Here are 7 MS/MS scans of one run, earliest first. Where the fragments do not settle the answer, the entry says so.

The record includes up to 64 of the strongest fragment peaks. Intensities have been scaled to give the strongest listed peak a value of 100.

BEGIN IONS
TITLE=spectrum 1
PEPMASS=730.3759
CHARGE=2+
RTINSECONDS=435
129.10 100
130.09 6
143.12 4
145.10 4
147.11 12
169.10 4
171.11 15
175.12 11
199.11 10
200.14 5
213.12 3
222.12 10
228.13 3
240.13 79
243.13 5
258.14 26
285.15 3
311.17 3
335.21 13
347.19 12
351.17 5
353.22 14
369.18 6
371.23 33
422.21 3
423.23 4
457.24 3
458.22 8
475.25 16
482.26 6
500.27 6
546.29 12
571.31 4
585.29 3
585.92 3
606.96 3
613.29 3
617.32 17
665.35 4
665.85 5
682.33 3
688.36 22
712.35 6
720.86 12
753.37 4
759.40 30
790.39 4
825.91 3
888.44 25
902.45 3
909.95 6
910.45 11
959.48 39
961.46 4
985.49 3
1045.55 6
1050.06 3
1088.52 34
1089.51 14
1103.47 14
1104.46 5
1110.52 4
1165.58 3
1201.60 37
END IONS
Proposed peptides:
1. EKLEAEAAAAQAEK at M+1 (confidence 0.99)
Peak annotations: [(129.10, "y1-H2O"), (130.09, "y1-NH3"), (147.11, "y1"), (240.13, "b2-H2O"), (243.13, "int(LE)"), (258.14, "b2"), (285.15, "int(AAAA)"), (347.19, "y3"), (353.22, "b3-H2O"), (371.23, "b3"), (457.24, "b9²⁺"), (458.22, "y4-NH3"), (475.25, "y4"), (482.26, "b4-H2O"), (500.27, "b4"), (546.29, "y5"), (571.31, "b5"), (617.32, "y6"), (665.35, "y13²⁺"), (665.85, "y13²⁺ M+1"), (682.33, "b6-H2O"), (688.36, "y7"), (720.86, "precursor-H2O²⁺"), (759.40, "y8"), (888.44, "y9"), (959.48, "y10"), (1088.52, "y11"), (1165.58, "b12-H2O"), (1201.60, "y12")]

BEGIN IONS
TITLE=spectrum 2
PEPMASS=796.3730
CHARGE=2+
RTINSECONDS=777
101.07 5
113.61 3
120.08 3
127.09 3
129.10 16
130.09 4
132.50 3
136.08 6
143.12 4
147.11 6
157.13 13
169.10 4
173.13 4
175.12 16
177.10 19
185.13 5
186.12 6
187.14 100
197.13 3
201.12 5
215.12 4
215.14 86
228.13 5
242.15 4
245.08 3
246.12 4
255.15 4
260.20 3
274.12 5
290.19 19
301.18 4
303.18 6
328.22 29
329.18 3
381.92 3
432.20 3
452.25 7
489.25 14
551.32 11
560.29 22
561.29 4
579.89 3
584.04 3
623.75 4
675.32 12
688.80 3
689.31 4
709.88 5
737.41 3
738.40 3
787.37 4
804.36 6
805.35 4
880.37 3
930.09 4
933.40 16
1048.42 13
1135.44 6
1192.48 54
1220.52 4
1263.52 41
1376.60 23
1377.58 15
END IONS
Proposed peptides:
1. TILAGSDEEDAWQR at M+1 (confidence 0.99)
Peak annotations: [(101.07, "immonium Q"), (157.13, "int(LA-CO)"), (175.12, "y1"), (185.13, "int(LA)"), (187.14, "a2"), (197.13, "b2-H2O"), (215.14, "b2"), (242.15, "int(LAG)"), (245.08, "int(DE)"), (303.18, "y2"), (328.22, "b3"), (329.18, "int(LAGS)"), (489.25, "y3"), (560.29, "y4"), (623.75, "y11-NH3²⁺"), (675.32, "y5"), (688.80, "y12²⁺"), (689.31, "y12²⁺ M+1"), (804.36, "y6"), (933.40, "y7"), (1048.42, "y8"), (1192.48, "y10"), (1263.52, "y11"), (1376.60, "y12")]

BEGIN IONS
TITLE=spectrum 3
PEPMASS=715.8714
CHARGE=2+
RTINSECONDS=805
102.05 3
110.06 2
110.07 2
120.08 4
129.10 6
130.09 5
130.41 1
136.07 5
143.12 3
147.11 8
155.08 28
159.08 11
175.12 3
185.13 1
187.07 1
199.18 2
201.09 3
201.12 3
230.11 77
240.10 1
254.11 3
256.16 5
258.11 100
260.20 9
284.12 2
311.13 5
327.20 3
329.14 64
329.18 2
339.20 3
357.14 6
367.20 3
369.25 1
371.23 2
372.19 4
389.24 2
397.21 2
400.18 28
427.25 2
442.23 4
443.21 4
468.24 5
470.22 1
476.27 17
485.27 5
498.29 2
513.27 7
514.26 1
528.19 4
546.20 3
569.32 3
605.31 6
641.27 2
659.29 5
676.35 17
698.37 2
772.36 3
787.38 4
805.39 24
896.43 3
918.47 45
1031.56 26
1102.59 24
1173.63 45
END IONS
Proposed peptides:
1. AE[Carbamidomethyl]AAIIEAESEIK (confidence 0.45)
2. [Carbamidomethyl]-AEAAIIEAESEIK (confidence 0.25)
The fragments leave the site open.
Peak annotations for the leading candidate: [(102.05, "immonium E"), (129.10, "y1-H2O"), (130.09, "y1-NH3"), (147.11, "y1"), (185.13, "int(AI)"), (201.09, "int(EA)"), (230.11, "a2"), (240.10, "b2-H2O"), (256.16, "int(AAI)"), (258.11, "b2"), (260.20, "y2"), (311.13, "b3-H2O"), (329.14, "b3"), (369.25, "int(AAII)"), (371.23, "y3-H2O"), (372.19, "a4"), (389.24, "y3"), (400.18, "b4"), (427.25, "int(AIIE)"), (442.23, "int(E[Carbamidomethyl]AAI)"), (443.21, "int(IEAE)"), (476.27, "y4"), (485.27, "a5"), (513.27, "b5"), (605.31, "y5"), (676.35, "y6"), (787.38, "y7-H2O"), (805.39, "y7"), (918.47, "y8"), (1031.56, "y9"), (1102.59, "y10"), (1173.63, "y11")]

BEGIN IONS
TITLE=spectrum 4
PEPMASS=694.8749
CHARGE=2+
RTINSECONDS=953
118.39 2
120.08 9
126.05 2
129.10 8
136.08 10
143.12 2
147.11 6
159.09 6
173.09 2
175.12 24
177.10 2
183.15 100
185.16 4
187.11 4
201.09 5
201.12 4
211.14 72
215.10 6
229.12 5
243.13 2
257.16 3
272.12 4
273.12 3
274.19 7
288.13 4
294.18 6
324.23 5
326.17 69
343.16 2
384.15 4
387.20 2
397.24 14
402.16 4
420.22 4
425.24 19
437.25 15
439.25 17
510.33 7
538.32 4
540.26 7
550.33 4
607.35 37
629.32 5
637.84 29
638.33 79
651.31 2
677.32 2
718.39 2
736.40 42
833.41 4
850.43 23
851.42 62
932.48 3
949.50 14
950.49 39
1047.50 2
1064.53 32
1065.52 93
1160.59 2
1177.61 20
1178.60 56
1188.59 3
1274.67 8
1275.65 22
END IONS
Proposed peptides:
1. IPLDVN[Deamidated]EGIYVR (confidence 0.99)
Peak annotations: [(136.08, "immonium Y"), (175.12, "y1"), (183.15, "a2"), (187.11, "int(DV-CO)"), (201.12, "int(LD-CO)"), (211.14, "b2"), (215.10, "int(DV)"), (229.12, "int(LD)"), (257.16, "y2-NH3"), (274.19, "y2"), (324.23, "b3"), (326.17, "int(PLD)"), (420.22, "y3-NH3"), (425.24, "int(PLDV)"), (437.25, "y3"), (439.25, "b4"), (510.33, "a5"), (538.32, "b5"), (540.26, "int(PLDVN[Deamidated])"), (550.33, "y4"), (607.35, "y5"), (629.32, "y11-H2O²⁺"), (638.33, "y11²⁺"), (718.39, "y6-H2O"), (736.40, "y6"), (833.41, "y7-H2O"), (851.42, "y7"), (932.48, "y8-H2O"), (950.49, "y8"), (1047.50, "y9-H2O"), (1065.52, "y9"), (1160.59, "y10-H2O"), (1178.60, "y10"), (1275.65, "y11")]

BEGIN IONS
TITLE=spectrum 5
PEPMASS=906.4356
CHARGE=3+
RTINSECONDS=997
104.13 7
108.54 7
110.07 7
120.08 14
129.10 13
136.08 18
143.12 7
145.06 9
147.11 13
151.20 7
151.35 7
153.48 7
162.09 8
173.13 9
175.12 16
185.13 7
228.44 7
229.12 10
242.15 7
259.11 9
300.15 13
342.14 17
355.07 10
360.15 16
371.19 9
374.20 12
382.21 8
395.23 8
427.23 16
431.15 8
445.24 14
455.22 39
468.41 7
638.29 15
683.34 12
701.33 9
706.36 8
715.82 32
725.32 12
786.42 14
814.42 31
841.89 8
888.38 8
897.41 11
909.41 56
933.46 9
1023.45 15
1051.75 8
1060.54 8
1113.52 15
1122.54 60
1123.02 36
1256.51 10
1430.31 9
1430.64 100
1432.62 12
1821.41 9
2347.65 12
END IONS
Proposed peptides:
1. GSASGIPTTLSGSGIPFYNPSSPNHDR at M+1 (confidence 0.90)
Peak annotations: [(110.07, "immonium H"), (120.08, "immonium F"), (136.08, "immonium Y"), (145.06, "b2"), (175.12, "y1"), (300.15, "int(PTT)"), (342.14, "b5-H2O"), (360.15, "b5"), (638.29, "y5"), (715.82, "y12²⁺"), (725.32, "y6"), (909.41, "y8"), (1023.45, "y9"), (1113.52, "y21-H2O²⁺"), (1122.54, "y21²⁺"), (1430.64, "y12")]

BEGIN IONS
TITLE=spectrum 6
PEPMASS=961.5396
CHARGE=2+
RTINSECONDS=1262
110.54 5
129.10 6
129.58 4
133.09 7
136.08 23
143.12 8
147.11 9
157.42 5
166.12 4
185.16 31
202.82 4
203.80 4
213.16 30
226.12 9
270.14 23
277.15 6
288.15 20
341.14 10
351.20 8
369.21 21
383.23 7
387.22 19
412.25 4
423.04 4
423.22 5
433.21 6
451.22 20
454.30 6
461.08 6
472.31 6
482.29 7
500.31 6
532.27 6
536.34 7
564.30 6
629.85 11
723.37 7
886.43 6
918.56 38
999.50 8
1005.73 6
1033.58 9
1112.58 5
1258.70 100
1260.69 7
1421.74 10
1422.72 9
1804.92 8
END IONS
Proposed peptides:
1. VISSLYPQDPTLAYLLK at M+1 (confidence 0.99)
Peak annotations: [(129.10, "y1-H2O"), (136.08, "immonium Y"), (147.11, "y1"), (185.16, "a2"), (213.16, "b2"), (226.12, "int(PQ)"), (270.14, "int(ISS-H2O)"), (277.15, "int(LY)"), (288.15, "int(ISS)"), (341.14, "int(PQD)"), (369.21, "b4-H2O"), (383.23, "int(PTLA)"), (387.22, "b4"), (451.22, "int(SSLY)"), (472.31, "a5"), (482.29, "b5-H2O"), (500.31, "b5"), (536.34, "y4"), (629.85, "y11²⁺"), (918.56, "y8"), (1033.58, "y9"), (1258.70, "y11")]

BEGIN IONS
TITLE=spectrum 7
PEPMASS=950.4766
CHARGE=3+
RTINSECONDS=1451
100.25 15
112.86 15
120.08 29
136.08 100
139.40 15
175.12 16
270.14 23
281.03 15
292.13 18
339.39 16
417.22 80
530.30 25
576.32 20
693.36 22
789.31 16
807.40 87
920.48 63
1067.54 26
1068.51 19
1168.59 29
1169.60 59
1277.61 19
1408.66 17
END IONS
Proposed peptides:
1. ISSLLSNQDSIETYQTFINYLNQR at M+2 (confidence 0.80)
Peak annotations: [(120.08, "immonium F"), (136.08, "immonium Y"), (175.12, "y1"), (270.14, "b3-H2O"), (417.22, "y3"), (530.30, "y4"), (693.36, "y5"), (807.40, "y6"), (920.48, "y7"), (1067.54, "y8"), (1168.59, "y9"), (1169.60, "y9 M+1")]

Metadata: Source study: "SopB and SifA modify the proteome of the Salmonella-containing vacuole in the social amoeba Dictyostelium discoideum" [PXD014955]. The study's record names Dictyostelium discoideum and Salmonella enterica subsp. enterica serovar Typhimurium str. 14028S. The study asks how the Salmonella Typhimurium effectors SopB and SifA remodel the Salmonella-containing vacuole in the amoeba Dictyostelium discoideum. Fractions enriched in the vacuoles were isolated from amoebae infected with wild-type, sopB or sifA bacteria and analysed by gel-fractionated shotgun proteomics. Sample details: fraction: gel slice 3. Proteins were proteolysed with trypsin. The measurements used Q Exactive as the mass spectrometer and HCD for fragmentation.